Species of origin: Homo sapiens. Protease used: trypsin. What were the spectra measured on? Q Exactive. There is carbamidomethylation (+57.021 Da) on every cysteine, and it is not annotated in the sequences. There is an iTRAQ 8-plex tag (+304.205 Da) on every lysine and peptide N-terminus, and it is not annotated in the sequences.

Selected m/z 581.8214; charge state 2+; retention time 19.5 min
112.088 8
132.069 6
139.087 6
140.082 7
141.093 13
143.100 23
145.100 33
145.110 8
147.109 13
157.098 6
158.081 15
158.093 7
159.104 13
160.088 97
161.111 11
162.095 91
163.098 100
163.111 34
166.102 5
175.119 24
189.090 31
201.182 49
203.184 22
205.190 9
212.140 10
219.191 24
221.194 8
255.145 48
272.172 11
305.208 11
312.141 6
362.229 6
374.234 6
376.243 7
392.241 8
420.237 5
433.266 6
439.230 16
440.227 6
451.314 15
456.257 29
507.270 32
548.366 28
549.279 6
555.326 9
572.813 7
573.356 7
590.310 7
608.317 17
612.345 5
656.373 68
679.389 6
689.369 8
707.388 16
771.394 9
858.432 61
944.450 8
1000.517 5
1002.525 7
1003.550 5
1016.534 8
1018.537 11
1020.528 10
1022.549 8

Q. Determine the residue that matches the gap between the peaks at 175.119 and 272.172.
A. For a gap of 97.053, the match is proline (P), with residue mass 97.053.

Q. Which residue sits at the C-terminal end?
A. Arginine [R].

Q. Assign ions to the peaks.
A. 656.373: y6 | 255.145: y2-NH3 | 507.270: b2 | 456.257: y4 | 175.119: y1 | 608.317: b3 | 439.230: y4-NH3 | 707.388: b4 | 272.172: y2 | 771.394: y7 | 555.326: y5 | 392.241: b1 | 112.088: imm(R-NH3) | 689.369: b4-H2O | 158.093: y1-NH3 | 572.813: p-H2O 2+ | 590.310: b3-H2O | 679.389: a4

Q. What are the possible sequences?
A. SDTVPSPR
Conf.: high, 99%